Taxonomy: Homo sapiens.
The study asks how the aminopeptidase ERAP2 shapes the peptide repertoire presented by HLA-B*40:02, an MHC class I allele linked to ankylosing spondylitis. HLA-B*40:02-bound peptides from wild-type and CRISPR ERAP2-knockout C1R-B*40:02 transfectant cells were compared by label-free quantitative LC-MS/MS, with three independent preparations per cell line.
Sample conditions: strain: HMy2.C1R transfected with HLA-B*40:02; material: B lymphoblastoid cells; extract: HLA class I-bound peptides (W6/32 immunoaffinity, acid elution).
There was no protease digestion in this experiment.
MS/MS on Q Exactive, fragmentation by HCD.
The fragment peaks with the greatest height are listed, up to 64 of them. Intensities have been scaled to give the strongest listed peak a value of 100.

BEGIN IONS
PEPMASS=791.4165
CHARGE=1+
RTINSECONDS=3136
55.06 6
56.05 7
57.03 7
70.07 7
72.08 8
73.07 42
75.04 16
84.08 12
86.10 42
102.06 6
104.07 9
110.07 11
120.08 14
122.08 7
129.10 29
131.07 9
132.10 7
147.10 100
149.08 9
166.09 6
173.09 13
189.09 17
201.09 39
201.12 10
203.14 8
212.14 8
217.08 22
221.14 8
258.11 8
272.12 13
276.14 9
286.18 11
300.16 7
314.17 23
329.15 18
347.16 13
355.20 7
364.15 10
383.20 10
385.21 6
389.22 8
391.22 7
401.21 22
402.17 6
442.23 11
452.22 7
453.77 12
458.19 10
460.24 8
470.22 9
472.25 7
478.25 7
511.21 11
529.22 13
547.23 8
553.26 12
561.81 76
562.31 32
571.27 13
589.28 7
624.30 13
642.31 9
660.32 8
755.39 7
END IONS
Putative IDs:
1. AEISSTAL - firm
Modifications: none
Chemical formula: C33H58N8O14
Monoisotopic mass: 790.4072 Da
Precursor error: +2.5 ppm
Backbone bonds with an ion: 5 of 7
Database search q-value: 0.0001
Source protein: Inositol hexakisphosphate and diphosphoinositol-pentakisphosphate kinase 2 (PPIP5K2, O43314)
Protein positions: 1162-1169
Protein's organism: Homo sapiens
Residues whose order the peaks leave open: A1-E2, S5-T6
Fragment assignments: 86.10 [imm L/I]; 102.06 [imm E]; 132.10 [y1]; 173.09 [a2]; 201.09 [b2]; 203.14 [y2]; 286.18 [a3]; 314.17 [b3]; 347.16 [internal SSTA]; 383.20 [b4-H2O]; 391.22 [y4]; 401.21 [b4]; 460.24 [y5-H2O]; 470.22 [b5-H2O]; 478.25 [y5]; 571.27 [b6-H2O]; 589.28 [b6]; 642.31 [b7-H2O]; 660.32 [b7]